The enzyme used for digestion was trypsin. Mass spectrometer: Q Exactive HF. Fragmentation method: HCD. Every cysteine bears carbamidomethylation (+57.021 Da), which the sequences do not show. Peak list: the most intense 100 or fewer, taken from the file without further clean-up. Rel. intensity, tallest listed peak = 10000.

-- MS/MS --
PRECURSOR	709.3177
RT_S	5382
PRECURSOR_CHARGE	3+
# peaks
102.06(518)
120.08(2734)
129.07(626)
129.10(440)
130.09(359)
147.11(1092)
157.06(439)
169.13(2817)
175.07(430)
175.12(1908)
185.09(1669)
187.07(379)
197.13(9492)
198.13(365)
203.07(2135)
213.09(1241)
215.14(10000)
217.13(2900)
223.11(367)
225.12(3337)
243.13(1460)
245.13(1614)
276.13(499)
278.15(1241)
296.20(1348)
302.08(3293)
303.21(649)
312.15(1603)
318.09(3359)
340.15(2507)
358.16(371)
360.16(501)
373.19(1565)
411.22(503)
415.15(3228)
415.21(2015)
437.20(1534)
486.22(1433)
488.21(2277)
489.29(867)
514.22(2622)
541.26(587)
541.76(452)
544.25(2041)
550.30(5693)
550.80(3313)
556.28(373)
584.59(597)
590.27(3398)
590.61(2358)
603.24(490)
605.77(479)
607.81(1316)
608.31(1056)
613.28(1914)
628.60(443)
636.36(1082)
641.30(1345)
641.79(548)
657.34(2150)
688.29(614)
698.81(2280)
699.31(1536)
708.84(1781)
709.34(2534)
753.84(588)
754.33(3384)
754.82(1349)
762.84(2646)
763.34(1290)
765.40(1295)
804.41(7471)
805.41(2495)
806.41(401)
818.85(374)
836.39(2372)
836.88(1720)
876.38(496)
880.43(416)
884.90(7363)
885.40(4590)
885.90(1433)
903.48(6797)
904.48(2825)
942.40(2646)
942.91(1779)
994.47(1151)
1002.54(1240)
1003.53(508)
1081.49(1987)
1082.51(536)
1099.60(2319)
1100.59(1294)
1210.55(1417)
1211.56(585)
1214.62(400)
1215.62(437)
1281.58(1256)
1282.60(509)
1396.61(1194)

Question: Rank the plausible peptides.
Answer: EIDPFQDAESNDEFWKR, 0.99

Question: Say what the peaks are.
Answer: 102.06 -> a1, 120.08 -> imm(F), 175.12 -> y1, 215.14 -> a2, 225.12 -> b2-18, 243.13 -> b2, 303.21 -> y2, 340.15 -> b3-18, 358.16 -> b3, 360.16 -> internal-DPF, 373.19 -> internal-PFQ, 437.20 -> b4-18, 488.21 -> internal-DPFQ, 489.29 -> y3, 541.26 -> y8(2+), 541.76 -> y8(2+) iso1, 590.27 -> y14(3+), 590.61 -> y14(3+) iso1, 605.77 -> y9(2+), 636.36 -> y4, 641.30 -> y10(2+), 698.81 -> y11(2+), 699.31 -> y11(2+) iso1, 753.84 -> y12-18(2+), 754.33 -> y12-17(2+), 754.82 -> y12-17(2+) iso1, 762.84 -> y12(2+), 763.34 -> y12(2+) iso1, 765.40 -> y5, 836.39 -> y13(2+), 876.38 -> y14-17(2+), 880.43 -> y6, 884.90 -> y14(2+), 885.40 -> y14(2+) iso1, 885.90 -> y14(2+) iso2, 942.40 -> y15(2+), 942.91 -> y15(2+) iso1, 994.47 -> y7, 1081.49 -> y8, 1210.55 -> y9, 1211.56 -> y9 iso1, 1281.58 -> y10, 1282.60 -> y10 iso1, 1396.61 -> y11
Likely interfering peptide: SDDPVVFLEHMK, 2+, precursor 708.85. Ions: 147.11 -> y1, 203.07 -> b2, 278.15 -> y2, 318.09 -> b3, 415.15 -> b4, 415.21 -> y3, 514.22 -> b5, 544.25 -> y4, 613.28 -> b6, 657.34 -> y5, 804.41 -> y6, 903.48 -> y7, 1002.54 -> y8, 1099.60 -> y9, 1214.62 -> y10